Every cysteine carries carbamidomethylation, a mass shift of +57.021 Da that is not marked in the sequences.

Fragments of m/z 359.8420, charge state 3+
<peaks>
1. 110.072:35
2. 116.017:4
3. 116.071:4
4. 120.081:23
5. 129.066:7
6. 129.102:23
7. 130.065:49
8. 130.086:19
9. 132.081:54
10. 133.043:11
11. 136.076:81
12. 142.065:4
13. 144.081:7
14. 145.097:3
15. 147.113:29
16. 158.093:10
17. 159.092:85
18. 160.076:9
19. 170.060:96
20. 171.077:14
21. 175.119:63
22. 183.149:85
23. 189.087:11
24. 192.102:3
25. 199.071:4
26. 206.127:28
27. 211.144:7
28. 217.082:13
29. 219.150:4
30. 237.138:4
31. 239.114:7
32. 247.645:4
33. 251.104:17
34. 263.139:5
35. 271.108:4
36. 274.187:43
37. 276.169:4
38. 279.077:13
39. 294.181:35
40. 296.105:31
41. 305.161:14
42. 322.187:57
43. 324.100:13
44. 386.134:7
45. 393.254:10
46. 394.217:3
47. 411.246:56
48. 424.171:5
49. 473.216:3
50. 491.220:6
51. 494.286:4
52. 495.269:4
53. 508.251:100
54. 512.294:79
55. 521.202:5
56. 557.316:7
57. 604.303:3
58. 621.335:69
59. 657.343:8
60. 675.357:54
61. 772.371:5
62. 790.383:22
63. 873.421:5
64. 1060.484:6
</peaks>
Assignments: 110.072 (imm(H)) | 136.076 (imm(Y)) | 158.093 (y1-NH3) | 159.092 (imm(W)) | 175.119 (y1) | 206.127 (y3^2) | 247.645 (y4-H2O^2) | 274.187 (y2) | 394.217 (y3-NH3) | 411.246 (y3) | 494.286 (y4-H2O) | 495.269 (y4-NH3) | 512.294 (y4) | 657.343 (y5-H2O) | 675.357 (y5) | 772.371 (y6-H2O) | 790.383 (y6) | 873.421 (y7-H2O)
Likeliest peptide: WTDYTHVR
Probability correct: 99%
Modified residues: none; Calculated mass: 1076.5039 Da; Matched intensity: 39%; Bonds covered: 6 of 7; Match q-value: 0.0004; From protein: Double-strand break repair protein (LOC118263515, A0A2H1WIB5); Precursor neutral mass: 1076.504 Da; Residues the ladder does not order: W1-T2

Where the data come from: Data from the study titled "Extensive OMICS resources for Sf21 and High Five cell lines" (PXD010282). The study's record names Spodoptera frugiperda and Trichoplusia ni. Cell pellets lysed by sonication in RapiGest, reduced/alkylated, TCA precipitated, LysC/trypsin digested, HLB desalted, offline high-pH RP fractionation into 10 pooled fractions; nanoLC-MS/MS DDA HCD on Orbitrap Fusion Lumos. Conditions of this sample: strain: Sf21; material: cells; extract: tryptic peptides, high pH reversed-phase prefractionated; method: MaxQuant Andromeda peak list, HCD FTMS. Cleavage enzyme: trypsin. Fragments with a clear isotope pattern were recalculated as singly charged ions.